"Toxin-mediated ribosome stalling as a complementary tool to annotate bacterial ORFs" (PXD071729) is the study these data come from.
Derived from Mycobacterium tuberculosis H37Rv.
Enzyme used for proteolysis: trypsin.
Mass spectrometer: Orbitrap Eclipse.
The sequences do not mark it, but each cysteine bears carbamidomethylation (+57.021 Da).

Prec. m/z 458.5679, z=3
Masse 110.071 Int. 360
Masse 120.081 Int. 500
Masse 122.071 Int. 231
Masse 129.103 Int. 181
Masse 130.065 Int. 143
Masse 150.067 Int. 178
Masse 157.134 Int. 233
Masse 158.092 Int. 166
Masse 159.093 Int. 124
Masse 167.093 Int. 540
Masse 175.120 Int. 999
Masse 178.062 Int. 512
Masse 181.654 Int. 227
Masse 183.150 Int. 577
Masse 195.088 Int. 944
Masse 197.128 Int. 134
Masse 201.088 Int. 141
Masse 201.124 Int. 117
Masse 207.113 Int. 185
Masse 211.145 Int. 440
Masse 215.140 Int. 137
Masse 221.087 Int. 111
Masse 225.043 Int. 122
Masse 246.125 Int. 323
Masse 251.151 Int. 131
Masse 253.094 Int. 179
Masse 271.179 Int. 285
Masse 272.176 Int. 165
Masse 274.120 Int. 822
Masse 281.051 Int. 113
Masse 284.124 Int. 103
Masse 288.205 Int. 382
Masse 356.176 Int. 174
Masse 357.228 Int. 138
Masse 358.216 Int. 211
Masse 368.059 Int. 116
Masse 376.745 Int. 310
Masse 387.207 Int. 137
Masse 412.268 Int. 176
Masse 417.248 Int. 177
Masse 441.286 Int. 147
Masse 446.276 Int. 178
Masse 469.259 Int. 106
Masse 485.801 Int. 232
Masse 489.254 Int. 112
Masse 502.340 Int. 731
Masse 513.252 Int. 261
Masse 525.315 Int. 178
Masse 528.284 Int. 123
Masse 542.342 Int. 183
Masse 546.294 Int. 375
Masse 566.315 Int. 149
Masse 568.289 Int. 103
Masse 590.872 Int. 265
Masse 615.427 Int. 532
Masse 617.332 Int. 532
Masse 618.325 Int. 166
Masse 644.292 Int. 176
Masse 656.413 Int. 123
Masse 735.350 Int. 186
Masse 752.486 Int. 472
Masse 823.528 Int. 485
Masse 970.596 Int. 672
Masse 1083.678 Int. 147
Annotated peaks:
y1 +R	175.120
y2 +L	288.205
y3 +E	417.248
y4 +E	546.294
y5 +A	617.332
b4	513.252
b5 +M	644.292
y1-17	158.092
y2-17	271.179
y4-18	528.284
Imm-H	110.071
Imm-F	120.081
Best candidate: FLHDMLAEELR (99%)
Mods: none
Precursor mass error: +0.7 ppm
Cleavages seen: 7 of 10
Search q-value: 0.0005
Precursor neutral mass: 1372.682 Da
Likely also present: GHPLFAHITLLR (3+, m/z 458.94): b2 195.088, y4 502.340, y5 615.427, y6 752.486, y7 823.528, y8 970.596, y9 1083.678